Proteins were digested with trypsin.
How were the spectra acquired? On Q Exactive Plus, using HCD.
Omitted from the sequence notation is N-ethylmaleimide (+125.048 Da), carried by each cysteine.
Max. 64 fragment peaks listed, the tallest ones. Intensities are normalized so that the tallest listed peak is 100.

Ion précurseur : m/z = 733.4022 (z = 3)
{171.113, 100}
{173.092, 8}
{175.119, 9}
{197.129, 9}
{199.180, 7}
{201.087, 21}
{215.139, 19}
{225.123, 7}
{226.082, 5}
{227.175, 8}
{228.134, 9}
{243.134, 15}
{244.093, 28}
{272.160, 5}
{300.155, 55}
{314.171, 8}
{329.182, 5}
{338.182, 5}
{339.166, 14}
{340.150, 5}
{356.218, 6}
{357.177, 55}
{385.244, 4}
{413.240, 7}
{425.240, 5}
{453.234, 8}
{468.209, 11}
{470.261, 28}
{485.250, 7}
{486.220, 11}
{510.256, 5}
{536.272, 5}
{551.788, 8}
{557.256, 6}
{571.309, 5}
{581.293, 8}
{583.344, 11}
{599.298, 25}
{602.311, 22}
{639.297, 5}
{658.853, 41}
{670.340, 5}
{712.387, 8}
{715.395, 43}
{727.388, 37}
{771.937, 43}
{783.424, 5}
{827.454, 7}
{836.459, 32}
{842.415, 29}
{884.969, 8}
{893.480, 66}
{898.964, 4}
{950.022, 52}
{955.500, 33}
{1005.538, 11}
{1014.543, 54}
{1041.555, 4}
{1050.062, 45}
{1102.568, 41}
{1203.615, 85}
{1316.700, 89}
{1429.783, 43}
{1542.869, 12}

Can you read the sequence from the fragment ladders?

From precursor m/z 733.4022 and charge 3+, the neutral mass comes to 2197.185 Da.

y series read C-terminus first; origin at water plus a proton (19.018):
y1 175.119: +156.101 = R
y2 338.182: +163.063 = Y
y3 485.250: +147.068 = F
y4 599.298: +114.048 = N
y5 727.388: +128.090 = K
y6 842.415: +115.027 = D
y7 955.500: +113.085 = L/I
y8 1102.568: +147.068 = F
y9 1203.615: +101.047 = T
y10 1316.700: +113.085 = L/I
y11 1429.783: +113.083 = L/I
y12 1542.869: +113.086 = L/I
Between the last y ion and the whole peptide (MH+): 655.32 = a gap, not read here

b series, read from the N-terminus, beginning at a proton (1.007):
b2 171.113: +170.106 = a mass that would fit A + V, or G + L/I
b3 300.155: +129.042 = E
b4 413.240: +113.085 = L/I

From b 413.240, y 1542.869 and the neutral mass: 243.09 = a mass that would fit D + Q, or E + N, or G + W

These steps get as far as [170.106 Da]EL[243.09 Da]LLLTFLDKNFYR, leaving the gaps open. Leu and Ile weigh the same, so both are written L.

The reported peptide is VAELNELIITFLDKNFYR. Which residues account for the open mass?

170.106 = VA (calculated 170.106)
243.09 = NE (calculated 243.086)
The whole peptide comes to 2197.178 Da, against 2197.185 measured.

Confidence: 0.99
Fragment matches: b2 at 171.113, y10 at 1316.700, y9 at 1203.615, y14^2 at 893.480, b3 at 300.155, int(ELN) at 357.177, y16^2 at 1014.543, y15^2 at 950.022, y17^2 at 1050.062, y11^2 at 715.395, y11 at 1429.783, y12^2 at 771.937, y8 at 1102.568, y10^2 at 658.853, y5 at 727.388, y7 at 955.500, y13^2 at 836.459, y6 at 842.415, int(LNEL) at 470.261, int(NE) at 244.093, y4 at 599.298, y9^2 at 602.311, int(AE) at 201.087, int(IT) at 215.139, int(EL) at 243.134, int(ELN-H2O) at 339.166, y12 at 1542.869, int(ELNE) at 486.220, y16-H2O^2 at 1005.538, int(IT-H2O) at 197.129, int(LN) at 228.134, y1 at 175.119, y8^2 at 551.788, int(AE-CO) at 173.092, int(LI) at 227.175, int(AEL) at 314.171, y14-NH3^2 at 884.969, int(LI-CO) at 199.180, int(EL-H2O) at 225.123, y3 at 485.250, y13-H2O^2 at 827.454, b4 at 413.240, int(ELI) at 356.218, y2 at 338.182, b5-NH3 at 510.256, int(NE-H2O) at 226.082, a3 at 272.160, b6-NH3 at 639.297, a4 at 385.244, y17-NH3^2 at 1041.555